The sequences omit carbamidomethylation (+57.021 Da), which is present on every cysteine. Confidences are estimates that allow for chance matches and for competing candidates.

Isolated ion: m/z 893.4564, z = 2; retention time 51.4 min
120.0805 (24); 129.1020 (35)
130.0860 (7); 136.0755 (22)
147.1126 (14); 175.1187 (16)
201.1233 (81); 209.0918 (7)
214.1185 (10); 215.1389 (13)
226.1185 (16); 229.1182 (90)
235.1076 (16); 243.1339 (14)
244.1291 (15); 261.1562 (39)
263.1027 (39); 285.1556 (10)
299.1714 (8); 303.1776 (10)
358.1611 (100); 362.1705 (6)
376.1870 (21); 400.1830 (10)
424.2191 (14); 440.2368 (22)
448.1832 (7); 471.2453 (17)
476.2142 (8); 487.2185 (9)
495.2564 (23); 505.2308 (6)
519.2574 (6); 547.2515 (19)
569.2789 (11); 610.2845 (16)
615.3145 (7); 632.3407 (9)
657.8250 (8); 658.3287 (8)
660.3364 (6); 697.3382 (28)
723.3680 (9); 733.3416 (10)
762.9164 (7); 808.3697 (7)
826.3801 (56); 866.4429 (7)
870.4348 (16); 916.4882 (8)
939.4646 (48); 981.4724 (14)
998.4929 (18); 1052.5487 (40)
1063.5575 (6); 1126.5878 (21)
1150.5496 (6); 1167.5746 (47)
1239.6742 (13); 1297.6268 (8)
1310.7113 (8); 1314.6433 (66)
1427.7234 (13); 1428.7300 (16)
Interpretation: FDVNALKQFIDAYNK (probable)
PTMs: none
Molecular formula: C83H124N20O24
Mass error: -6.4 ppm
Intensity explained: 37%
Cleavages seen: 13 of 14
Observed mass: 1784.898 Da
Order not shown by the fragments: F1-D2
Fragment annotation:
120.08: immonium F
129.10: y1-H2O
130.09: y1-NH3
136.08: immonium Y
147.11: y1
235.11: a2
244.13: y2-NH3
261.16: y2
263.10: b2
285.16: internal-VNA
299.17: internal-NAL
362.17: b3
376.19: internal-FID
400.18: internal-DVNA
424.22: y3
476.21: b4
495.26: y4
519.26: a5
547.25: b5
610.28: y5
632.34: a6
660.34: b6
723.37: y6
870.43: y7
916.49: b8
981.47: y8-NH3
998.49: y8
1063.56: b9
1126.59: y9
1239.67: y10
1310.71: y11
Probable second peptide in the scan: DLEIFDLIEQEHQR/2 at m/z 892.94, with y1 175.12, b2 229.12, y2 303.18, b3 358.16, y3 440.24, b4 471.25, y4 569.28, y5 697.34, b6 733.34, y6 826.38, y7 939.46, y8 1052.55, y9 1167.57, y10 1314.64, y11 1427.72

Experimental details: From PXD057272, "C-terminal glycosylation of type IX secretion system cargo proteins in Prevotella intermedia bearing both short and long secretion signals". Organism of origin: Prevotella intermedia ATCC 25611 = DSM 20706. Experimental condition: strain: ATCC 25611; medium: brain-heart infusion and tryptic soy broth with hemin, vitamin K and cysteine; time: 24 h growth. Peptides were produced with trypsin as the protease. The experiment used Orbitrap Fusion Lumos as its mass spectrometer.